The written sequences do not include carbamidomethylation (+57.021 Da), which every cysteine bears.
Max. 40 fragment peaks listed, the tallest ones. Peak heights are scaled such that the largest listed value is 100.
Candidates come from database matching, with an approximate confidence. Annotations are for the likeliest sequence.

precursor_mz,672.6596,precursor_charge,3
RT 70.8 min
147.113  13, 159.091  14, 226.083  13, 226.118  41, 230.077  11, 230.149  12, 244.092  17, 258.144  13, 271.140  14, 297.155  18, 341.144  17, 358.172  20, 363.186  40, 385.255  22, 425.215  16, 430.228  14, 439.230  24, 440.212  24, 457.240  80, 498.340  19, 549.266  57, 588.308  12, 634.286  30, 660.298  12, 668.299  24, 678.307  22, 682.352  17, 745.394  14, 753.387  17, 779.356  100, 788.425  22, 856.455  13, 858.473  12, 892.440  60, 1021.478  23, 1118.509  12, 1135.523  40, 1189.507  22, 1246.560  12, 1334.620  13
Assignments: 147.113 y_1, 159.091 W immonium, 226.083 int. NE-H2O, 226.118 int. PQ, 230.077 b_2, 244.092 int. NE, 258.144 y_2-H2O, 297.155 int. PQA, 341.144 b_3-NH3, 358.172 b_3, 363.186 y_3, 425.215 int. PQAQ, 439.230 b_4-H2O, 440.212 b_4-NH3, 457.240 b_4, 549.266 y_4, 660.298 y_5-H2O, 668.299 int. PQAQNE, 678.307 y_5, 682.352 b_6, 753.387 b_7, 779.356 y_6, 892.440 y_7, 1021.478 y_8, 1135.523 y_9, 1246.560 y_10-NH3, 1334.620 y_11
Likeliest peptide: NDKVPQAQNEITEWSEK
Posterior probability: 0.99
Modifications: none
Chemical formula: C86H134N24O32
Precursor mass error: -1.3 ppm
Cleavages seen: 13 of 16
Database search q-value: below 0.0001
Measured neutral mass: 2014.957 Da

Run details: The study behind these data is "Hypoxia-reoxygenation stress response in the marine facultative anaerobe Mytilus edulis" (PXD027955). organism=Mytilus edulis. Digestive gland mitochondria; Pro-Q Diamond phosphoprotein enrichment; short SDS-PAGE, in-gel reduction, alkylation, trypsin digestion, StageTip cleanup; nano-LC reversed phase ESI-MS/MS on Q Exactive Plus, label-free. Sample conditions: material: digestive gland mitochondria; extract: phosphoprotein enrichment; treatment: normoxic control. The sample was digested using trypsin.